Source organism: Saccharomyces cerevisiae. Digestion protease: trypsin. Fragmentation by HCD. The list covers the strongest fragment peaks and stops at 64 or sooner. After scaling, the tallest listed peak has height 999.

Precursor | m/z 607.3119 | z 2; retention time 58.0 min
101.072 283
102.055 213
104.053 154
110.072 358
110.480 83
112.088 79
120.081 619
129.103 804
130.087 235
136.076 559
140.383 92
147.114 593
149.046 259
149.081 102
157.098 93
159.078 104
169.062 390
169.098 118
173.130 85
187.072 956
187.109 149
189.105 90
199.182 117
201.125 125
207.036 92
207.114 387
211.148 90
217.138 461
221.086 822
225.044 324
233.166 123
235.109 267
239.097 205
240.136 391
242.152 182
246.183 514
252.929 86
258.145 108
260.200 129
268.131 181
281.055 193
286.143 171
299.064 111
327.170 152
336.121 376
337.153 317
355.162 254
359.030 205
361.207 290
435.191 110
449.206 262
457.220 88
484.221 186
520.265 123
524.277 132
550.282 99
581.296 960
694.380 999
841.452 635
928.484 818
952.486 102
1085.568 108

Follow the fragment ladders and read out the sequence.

For precursor m/z 607.3119 and charge 2+: neutral mass 1212.609 Da.

y ladder, read from the C-terminal end, beginning with water plus a proton (19.018):
y1 147.114: +128.096 = K
y2 246.183: +99.069 = V
y3 361.207: +115.024 = D
y4 524.277: +163.070 = Y
y5 581.296: +57.019 = G
y6 694.380: +113.084 = L/I
y7 841.452: +147.072 = F
y8 928.484: +87.032 = S
Remainder from the last y ion to MH+: 285.13 = a gap that may be E + R, or V + W (this step gives no order)

b series (read from the N-terminus; start 1.007, a proton):
b ion 187.072: +186.065 = a gap that may be W, or A + D, or E + G (this step gives no order)
b ion 286.143: +99.071 = V

From these steps alone: <186.065>VSFLGYDVK. Any L could be I.

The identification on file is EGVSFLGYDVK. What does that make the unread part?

186.065 = EG (calculated 186.064)
The peptide's calculated mass is 1212.603 Da.

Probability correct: 0.99
Marked peaks:
| m/z | ion |
|---|---|
| 102.055 | a1 |
| 120.081 | immonium F |
| 129.103 | y1-H2O |
| 130.087 | y1-NH3 |
| 136.076 | immonium Y |
| 147.114 | y1 |
| 157.098 | int. GV |
| 159.078 | a2 |
| 169.062 | b2-H2O |
| 169.098 | int. VS-H2O |
| 187.072 | b2 |
| 187.109 | int. VS |
| 207.114 | int. SF-CO |
| 235.109 | int. SF |
| 246.183 | y2 |
| 258.145 | a3 |
| 268.131 | b3-H2O |
| 286.143 | b3 |
| 336.121 | int. GYD |
| 355.162 | b4-H2O |
| 361.207 | y3 |
| 435.191 | int. GYDV |
| 449.206 | int. LGYD |
| 524.277 | y4 |
| 581.296 | y5 |
| 694.380 | y6 |
| 841.452 | y7 |
| 928.484 | y8 |